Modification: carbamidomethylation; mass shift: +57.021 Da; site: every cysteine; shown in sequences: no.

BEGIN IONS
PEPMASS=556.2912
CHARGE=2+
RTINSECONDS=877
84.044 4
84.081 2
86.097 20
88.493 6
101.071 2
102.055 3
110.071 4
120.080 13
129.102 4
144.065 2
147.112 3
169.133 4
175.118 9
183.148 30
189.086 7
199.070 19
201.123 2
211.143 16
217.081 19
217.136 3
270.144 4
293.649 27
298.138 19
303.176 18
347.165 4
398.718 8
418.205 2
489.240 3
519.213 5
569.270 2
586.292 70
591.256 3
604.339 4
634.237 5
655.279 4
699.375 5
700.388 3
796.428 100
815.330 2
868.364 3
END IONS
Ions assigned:
796.43	y8
586.29	y6
183.15	int(PL-CO)
293.65	y6²⁺
86.10	immonium L/I
217.08	b2
199.07	b2-H2O
298.14	b3-H2O
303.18	y3
211.14	int(PL)
175.12	y1
398.72	y8²⁺
189.09	a2
699.38	y7
489.24	y5
418.21	y4
569.27	y6-NH3
201.12	int(TV)
ID: DTVPLPADGAR 99%
Elemental formula: C47H78N14O17; Error: +0.8 ppm; Matched intensity: 81%; Bond coverage: 8 of 10; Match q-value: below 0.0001; Precursor neutral mass: 1110.568 Da

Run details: This one is from Canis lupus lupus. Conditions of this sample: material: periodontal ligament stem cells. Proteins were subjected to digestion with trypsin. MS instrument: Q Exactive.